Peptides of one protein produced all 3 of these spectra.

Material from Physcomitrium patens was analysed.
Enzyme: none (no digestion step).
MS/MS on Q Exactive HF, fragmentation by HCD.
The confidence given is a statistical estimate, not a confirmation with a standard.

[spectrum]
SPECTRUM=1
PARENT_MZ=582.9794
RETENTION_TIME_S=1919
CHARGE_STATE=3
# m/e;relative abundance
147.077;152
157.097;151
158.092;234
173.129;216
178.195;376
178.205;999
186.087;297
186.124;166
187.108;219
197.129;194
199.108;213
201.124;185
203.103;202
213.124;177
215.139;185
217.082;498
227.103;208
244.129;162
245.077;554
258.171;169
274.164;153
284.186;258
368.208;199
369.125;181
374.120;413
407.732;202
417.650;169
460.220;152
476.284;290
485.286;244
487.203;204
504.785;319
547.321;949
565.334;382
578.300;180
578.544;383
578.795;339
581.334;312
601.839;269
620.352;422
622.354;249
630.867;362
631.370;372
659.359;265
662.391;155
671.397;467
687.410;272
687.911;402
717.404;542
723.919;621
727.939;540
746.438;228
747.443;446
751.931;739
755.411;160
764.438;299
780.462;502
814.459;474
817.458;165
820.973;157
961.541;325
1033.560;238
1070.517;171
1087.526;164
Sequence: DEELVKTANSIASKGKG - high, 99%
Marked peaks:
- y6, 547.321
- y15++, 751.931
- b2, 245.077
- a2, 217.082
- y8, 747.443
- b3, 374.120
- y14++ iso1, 687.911
- y13++ iso1, 631.370
- y13++, 630.867
- y12++, 581.334
- y5, 476.284
- y14++, 687.410
- y13-NH3++, 622.354
- y11, 1033.560
- y2-NH3, 187.108
- b4, 487.203
- y2-H2O, 186.124
- b10, 1087.526
- y3-NH3, 244.129
- y6++, 274.164

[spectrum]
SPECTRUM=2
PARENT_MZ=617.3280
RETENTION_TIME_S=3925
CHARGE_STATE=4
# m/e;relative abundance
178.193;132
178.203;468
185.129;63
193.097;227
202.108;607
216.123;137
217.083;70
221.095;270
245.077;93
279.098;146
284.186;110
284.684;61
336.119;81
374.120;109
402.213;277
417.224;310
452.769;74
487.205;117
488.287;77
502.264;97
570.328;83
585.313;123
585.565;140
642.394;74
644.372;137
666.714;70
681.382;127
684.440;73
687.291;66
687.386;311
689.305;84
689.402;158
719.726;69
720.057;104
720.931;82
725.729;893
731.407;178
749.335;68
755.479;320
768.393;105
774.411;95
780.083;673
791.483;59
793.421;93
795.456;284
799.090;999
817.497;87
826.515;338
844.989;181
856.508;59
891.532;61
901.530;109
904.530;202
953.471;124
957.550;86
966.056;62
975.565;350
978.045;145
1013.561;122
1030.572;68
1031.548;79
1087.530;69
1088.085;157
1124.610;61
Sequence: AGYDEELVKTANSIASKGKGILAM - high, 99%
Marked peaks:
- y23+++, 799.090
- y21+++, 725.729
- y22+++, 780.083
- y10, 975.565
- y20+++, 687.386
- y16++, 795.456
- y2, 221.095
- y9, 904.530
- y17++, 844.989
- y15++, 731.407
- y7, 689.402
- y21++, 1088.085
- int(YD), 279.098
- y22++++ iso1, 585.565
- y19+++, 644.372
- y22++++, 585.313
- int(DEEL), 487.205
- int(DEE), 374.120
- y18++, 901.530
- int(DE), 245.077
- y8, 817.497
- y10-H2O, 957.550
- int(GYD), 336.119
- y10++, 488.287
- y9++, 452.769
- int(DE-CO), 217.083
- y20++, 1030.572
- int(IA), 185.129
- y19++, 966.056

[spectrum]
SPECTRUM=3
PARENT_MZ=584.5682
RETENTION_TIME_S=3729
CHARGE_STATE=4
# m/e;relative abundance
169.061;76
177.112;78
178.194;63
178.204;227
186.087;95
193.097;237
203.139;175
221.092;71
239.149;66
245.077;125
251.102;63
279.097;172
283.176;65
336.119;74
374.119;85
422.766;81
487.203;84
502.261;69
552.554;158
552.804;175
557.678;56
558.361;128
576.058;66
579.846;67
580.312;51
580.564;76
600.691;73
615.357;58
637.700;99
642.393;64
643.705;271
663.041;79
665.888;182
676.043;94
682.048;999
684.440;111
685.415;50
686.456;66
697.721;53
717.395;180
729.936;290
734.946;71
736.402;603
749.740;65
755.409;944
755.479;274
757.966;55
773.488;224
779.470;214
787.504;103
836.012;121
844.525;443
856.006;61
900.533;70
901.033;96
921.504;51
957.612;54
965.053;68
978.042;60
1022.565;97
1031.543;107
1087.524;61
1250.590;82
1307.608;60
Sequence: AGYDEELVKTANSIASKGKGILA - high, 99%
Marked peaks:
- y20+++, 682.048
- y22+++, 755.409
- y21+++, 736.402
- y9, 844.525
- y15++, 729.936
- y8-H2O, 755.479
- y19+++, 643.705
- int(GY-CO), 193.097
- y8, 773.488
- y16++, 779.470
- y14++, 665.888
- y2, 203.139
- y21++++ iso1, 552.804
- int(YD), 279.097
- y21++++, 552.554
- y6, 558.361
- int(DE), 245.077
- y17++, 836.012
- y20++, 1022.565
- y18++ iso1, 901.033
- int(AN), 186.087
- int(DEE), 374.119
- int(DEEL), 487.203
- y9++, 422.766
- prec-NH3++++ iso1, 580.564
- int(GYD), 336.119
- y18+++, 600.691
- int(GY), 221.092
- y18++, 900.533
- y19++, 965.053
- y12++, 579.846
- y7, 686.456
- int(YD-CO), 251.102
- y17+++, 557.678
- y10, 957.612
- prec-NH3++++, 580.312

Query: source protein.
Fructose-bisphosphate aldolase (LOC112274252, A0A2K1IRE6).

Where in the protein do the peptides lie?
AGYDEELVKTANSIASKGKGILA (44-66), AGYDEELVKTANSIASKGKGILAM (44-67), DEELVKTANSIASKGKG (47-63).

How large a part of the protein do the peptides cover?
Coverage = 24/393 residues = 6%.